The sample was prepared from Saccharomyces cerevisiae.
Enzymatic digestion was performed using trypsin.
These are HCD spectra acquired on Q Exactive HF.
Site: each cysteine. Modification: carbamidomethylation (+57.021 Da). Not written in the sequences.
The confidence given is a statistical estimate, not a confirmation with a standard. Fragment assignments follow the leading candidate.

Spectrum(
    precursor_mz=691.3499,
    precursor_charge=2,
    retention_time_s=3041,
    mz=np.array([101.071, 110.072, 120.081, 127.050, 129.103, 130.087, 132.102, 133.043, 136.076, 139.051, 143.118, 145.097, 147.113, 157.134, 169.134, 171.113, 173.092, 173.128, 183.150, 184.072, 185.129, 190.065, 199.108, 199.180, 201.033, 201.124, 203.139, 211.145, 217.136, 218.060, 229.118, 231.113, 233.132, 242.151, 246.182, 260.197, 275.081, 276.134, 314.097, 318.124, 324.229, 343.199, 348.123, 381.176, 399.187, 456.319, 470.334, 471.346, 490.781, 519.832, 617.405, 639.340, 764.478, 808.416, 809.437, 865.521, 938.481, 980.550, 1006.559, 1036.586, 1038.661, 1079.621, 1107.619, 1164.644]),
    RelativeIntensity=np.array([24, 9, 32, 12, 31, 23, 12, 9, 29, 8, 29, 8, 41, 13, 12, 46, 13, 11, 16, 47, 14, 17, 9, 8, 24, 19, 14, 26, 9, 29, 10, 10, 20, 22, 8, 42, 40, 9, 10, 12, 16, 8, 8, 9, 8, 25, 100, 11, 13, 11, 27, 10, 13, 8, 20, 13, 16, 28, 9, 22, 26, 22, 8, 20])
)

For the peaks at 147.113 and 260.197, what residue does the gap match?
The two peaks differ by 113.084; this matches leucine or isoleucine (L/I), residue mass 113.084.

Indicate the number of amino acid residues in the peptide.
Peptide length = 13 residues.

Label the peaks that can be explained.
Imm-F 120.081, y1-H2O+ 129.103, y1-NH3+ 130.087, Imm-C(cam) 133.043, y1+ 147.113, a2+ 190.065, b2+ 218.060, y2+ 260.197, b3+ 275.081, int. PIL 324.229, y4+ 470.334, y5+ 617.405, y6+ 764.478, y7+ 865.521, y9+ 1036.586, y10+ 1107.619, y11+ 1164.644

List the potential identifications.
GCGAGNTFFPILK (confidence 0.99)

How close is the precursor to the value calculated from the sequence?
A theoretical m/z of 691.3503 puts the error at -0.5 ppm.

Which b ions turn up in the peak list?
b2 and b3.